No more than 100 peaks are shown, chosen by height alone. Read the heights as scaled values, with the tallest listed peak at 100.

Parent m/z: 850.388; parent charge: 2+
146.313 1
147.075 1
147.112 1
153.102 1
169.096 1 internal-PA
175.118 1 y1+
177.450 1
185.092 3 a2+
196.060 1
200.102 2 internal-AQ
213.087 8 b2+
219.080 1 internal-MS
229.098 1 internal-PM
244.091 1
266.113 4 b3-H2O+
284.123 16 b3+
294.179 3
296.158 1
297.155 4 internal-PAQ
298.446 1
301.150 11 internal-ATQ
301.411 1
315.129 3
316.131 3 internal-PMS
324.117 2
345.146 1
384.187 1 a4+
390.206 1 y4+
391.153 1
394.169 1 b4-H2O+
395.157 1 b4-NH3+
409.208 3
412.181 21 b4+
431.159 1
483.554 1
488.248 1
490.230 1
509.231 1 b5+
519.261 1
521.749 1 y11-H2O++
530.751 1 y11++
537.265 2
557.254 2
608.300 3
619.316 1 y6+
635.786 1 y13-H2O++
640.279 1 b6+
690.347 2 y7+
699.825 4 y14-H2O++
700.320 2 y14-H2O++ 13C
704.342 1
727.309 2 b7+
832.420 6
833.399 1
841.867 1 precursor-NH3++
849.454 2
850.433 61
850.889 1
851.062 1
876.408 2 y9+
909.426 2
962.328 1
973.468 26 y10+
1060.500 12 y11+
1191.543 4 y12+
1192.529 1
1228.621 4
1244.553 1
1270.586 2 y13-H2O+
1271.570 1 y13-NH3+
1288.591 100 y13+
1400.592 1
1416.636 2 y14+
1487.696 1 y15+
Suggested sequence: DPAQPMSPGEATQSGAR
Probability correct: 90%
Close rivals: none
Mods: none | Chemical formula: C68H110N22O27S | Calculated mass: 1698.7631 Da | Order not shown by the fragments: D1-P2, G9-E10, T12-Q13, S14-A16

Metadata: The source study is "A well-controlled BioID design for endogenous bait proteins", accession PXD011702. Origin (species): Homo sapiens. The study develops a BioID proximity-labelling design for endogenous p53 in which a T2A-BirA* module is knocked into the TP53 locus and a base editor converts T2A cleavage into a p53-BirA* fusion, giving isogenic control and bait populations. Endogenous-design samples are compared with forced overexpression of p53-BirA* and parental controls by label-free quantification after doxorubicin treatment, in biological triplicate. Conditions of this sample: strain: HCT116; material: cells; treatment: doxorubicin and biotin; dose: doxorubicin 1 µM; biotin 50 µM; time: 24 h; medium: McCoy's 5A with dialyzed FBS; extract: streptavidin enrichment of biotinylated proteins. Digestion: trypsin. Source instrument: Q Exactive. Processing: isotope clusters collapsed and converted to charge 1; other peaks left as measured.